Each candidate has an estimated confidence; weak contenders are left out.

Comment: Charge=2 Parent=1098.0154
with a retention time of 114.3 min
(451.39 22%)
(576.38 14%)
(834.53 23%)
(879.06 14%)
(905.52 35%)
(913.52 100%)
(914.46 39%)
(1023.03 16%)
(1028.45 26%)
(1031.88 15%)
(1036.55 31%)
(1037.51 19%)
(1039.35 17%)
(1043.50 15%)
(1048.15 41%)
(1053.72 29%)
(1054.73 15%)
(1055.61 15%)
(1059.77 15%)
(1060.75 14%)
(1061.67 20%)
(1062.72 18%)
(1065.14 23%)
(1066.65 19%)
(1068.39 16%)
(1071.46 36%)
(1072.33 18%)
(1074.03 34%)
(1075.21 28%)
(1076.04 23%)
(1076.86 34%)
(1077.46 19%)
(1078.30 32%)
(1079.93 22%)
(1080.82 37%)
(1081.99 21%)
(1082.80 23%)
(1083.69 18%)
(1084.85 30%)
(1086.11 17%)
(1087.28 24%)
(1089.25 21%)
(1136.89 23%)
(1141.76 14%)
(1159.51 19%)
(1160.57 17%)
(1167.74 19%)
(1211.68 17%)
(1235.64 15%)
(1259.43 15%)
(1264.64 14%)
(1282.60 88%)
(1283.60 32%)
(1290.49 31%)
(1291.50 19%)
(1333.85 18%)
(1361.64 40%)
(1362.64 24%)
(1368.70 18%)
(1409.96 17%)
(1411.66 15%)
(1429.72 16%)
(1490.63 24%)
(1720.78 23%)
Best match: [TMTpro]-GITEEAMMDFFNAQMR (confident)
Formula: C88[13C]7H148N22[15N]2O29S3
Cleavages seen: 9 of 15
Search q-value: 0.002
Protein: Splicing factor U2AF 65 kDa subunit (U2AF2, P26368)
Residues: 159-174
Precursor neutral mass: 2194.016 Da
Termini: one end was not made by the enzyme
Order taken from the database: G1-I2, F11-R16
Matched peaks: 576.38 -> b3, 834.53 -> b5, 905.52 -> b6, 913.52 -> y7, 914.46 -> y7 M+1, 1028.45 -> y8, 1036.55 -> b7, 1037.51 -> b7 M+1, 1089.25 -> p-18^2, 1159.51 -> y9, 1160.57 -> y9 M+1, 1264.64 -> b9-18, 1282.60 -> b9, 1283.60 -> b9 M+1, 1290.49 -> y10, 1291.50 -> y10 M+1, 1361.64 -> y11, 1362.64 -> y11 M+1, 1411.66 -> b10-18, 1429.72 -> b10, 1490.63 -> y12, 1720.78 -> y14

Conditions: Sample source (organism): Homo sapiens. The sample: strain: HEK293T; material: cultured cells; extract: AHA-labelled newly synthesized proteins, streptavidin enrichment. The protease used was trypsin. Mass spectrometer Orbitrap Fusion Lumos, fragmentation CID. Expect fragment mass errors of up to 0.5 m/z.